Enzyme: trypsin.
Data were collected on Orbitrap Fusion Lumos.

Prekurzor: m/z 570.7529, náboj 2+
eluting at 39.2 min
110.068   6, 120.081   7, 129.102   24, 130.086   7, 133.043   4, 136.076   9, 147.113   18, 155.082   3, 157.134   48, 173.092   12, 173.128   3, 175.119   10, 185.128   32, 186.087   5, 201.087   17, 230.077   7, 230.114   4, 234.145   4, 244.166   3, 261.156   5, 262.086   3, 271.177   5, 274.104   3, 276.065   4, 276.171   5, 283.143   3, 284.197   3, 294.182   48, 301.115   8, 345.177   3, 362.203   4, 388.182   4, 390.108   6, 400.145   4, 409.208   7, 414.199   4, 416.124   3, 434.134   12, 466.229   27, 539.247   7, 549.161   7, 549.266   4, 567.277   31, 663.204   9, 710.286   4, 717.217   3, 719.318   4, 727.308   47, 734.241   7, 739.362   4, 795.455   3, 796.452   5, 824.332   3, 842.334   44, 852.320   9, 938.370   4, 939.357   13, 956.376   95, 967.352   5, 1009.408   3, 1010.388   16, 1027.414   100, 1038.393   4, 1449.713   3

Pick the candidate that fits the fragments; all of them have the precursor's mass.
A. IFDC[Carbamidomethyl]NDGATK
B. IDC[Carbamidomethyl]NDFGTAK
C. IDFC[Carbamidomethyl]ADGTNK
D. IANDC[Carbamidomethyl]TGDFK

Answer: D
Matching the b and y ions to the spectrum gives 3 for A, 2 for B, 4 for C and 11 for D.

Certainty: high, 99%
Matched peaks: 147.113 [y1] | 294.182 [y2] | 409.208 [y3] | 466.229 [y4] | 567.277 [y5] | 727.308 [y6] | 842.334 [y7] | 956.376 [y8] | 1027.414 [y9] | 185.128 [b2] | 414.199 [b4] | 129.102 [y1-H2O] | 130.086 [y1-NH3] | 276.171 [y2-H2O] | 549.266 [y5-H2O] | 710.286 [y6-NH3] | 824.332 [y7-H2O] | 938.370 [y8-H2O] | 939.357 [y8-NH3] | 1009.408 [y9-H2O] | 1010.388 [y9-NH3] | 157.134 [a2] | 271.177 [a3] | 186.087 [AN internal] | 230.077 [ND internal] | 262.086 [C[Carbamidomethyl]T internal] | 274.104 [TGD internal] | 276.065 [DC[Carbamidomethyl] internal] | 301.115 [AND internal] | 390.108 [NDC[Carbamidomethyl] internal] | 434.134 [DC[Carbamidomethyl]TG internal] | 120.081 [Imm-F] | 133.043 [Imm-C(cam)]